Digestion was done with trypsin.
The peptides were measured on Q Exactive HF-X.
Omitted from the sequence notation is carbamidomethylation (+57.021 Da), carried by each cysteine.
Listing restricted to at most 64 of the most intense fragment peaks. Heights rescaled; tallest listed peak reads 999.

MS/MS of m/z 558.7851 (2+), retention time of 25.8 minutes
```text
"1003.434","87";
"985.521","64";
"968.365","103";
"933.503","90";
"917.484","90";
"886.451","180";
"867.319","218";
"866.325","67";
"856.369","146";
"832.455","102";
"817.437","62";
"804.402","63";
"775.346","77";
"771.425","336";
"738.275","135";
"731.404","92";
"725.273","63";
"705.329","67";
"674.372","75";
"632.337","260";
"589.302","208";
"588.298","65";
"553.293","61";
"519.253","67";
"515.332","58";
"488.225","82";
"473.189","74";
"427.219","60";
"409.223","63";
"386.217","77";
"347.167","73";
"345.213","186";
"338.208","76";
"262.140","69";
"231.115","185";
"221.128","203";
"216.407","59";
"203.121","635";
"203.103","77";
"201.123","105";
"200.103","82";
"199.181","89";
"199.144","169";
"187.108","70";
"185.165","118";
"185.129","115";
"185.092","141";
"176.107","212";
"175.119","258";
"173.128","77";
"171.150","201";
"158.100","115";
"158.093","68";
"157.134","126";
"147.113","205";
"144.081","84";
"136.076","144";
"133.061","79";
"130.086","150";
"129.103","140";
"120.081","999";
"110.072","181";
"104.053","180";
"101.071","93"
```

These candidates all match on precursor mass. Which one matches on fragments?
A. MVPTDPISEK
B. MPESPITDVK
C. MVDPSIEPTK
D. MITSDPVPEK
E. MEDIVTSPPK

C (MVDPSIEPTK).

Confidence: almost certain, 99%
Fragment assignments:
* 203.121 = a_2
* 771.425 = y_7
* 147.113 = y_1
* 345.213 = y_3
* 231.115 = b_2
* 886.451 = y_8
* 104.053 = M immonium
* 130.086 = y_1-NH3
* 129.103 = y_1-H2O
* 386.217 = y_7(2+)
* 674.372 = y_6
* 985.521 = y_9
* 427.219 = internal PSIE